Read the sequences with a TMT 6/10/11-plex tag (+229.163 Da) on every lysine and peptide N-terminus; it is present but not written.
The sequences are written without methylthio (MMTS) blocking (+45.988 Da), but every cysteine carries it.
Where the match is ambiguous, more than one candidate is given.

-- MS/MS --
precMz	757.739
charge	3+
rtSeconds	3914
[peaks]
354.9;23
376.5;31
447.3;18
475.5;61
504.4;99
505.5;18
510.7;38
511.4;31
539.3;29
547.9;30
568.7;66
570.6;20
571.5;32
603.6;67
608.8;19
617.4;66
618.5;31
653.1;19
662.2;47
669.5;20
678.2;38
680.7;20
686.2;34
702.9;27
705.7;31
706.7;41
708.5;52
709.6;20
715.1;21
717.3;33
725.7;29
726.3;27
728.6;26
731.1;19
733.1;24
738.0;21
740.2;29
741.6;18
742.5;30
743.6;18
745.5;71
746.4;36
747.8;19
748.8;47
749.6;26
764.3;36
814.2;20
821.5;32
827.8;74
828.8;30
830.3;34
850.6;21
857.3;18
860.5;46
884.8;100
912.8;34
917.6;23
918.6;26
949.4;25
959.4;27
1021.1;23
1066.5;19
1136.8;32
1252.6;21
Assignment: EIVHIQAGQCGN(deam)QIGAK
Assignment confidence: possible
Competing matches: EIVHLQAGQCGN(deam)QIGAK, possible
These differ only by I and L, which have the same mass.
Observed mass: 2270.195 Da
Assigned peaks, taking the likeliest candidate: b4++ = 354.9; y1+ = 376.5; y2+ = 447.3; b6++ = 475.5; y3+ = 504.4; y3+ iso1 = 505.5; b8++ = 539.3; b3+ = 571.5; b9++ = 603.6; y4+ = 617.4; y4+ iso1 = 618.5; y11++ = 662.2; b10++ = 678.2; b11++ = 706.7; b4+ = 708.5; b4+ iso1 = 709.6; y12++ = 725.7; y5+ = 745.5; y5+ iso1 = 746.4; b12++ = 764.3; b5+ = 821.5; b13++ = 827.8; y6+ = 860.5; b14++ = 884.8; y7+ = 917.6; b6+ = 949.4; y8+ = 1066.5

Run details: The material is from Homo sapiens. Proteolysis: trypsin. MS/MS on Orbitrap Fusion Lumos, fragmentation by CID. Expect fragment mass errors of up to 0.5 m/z.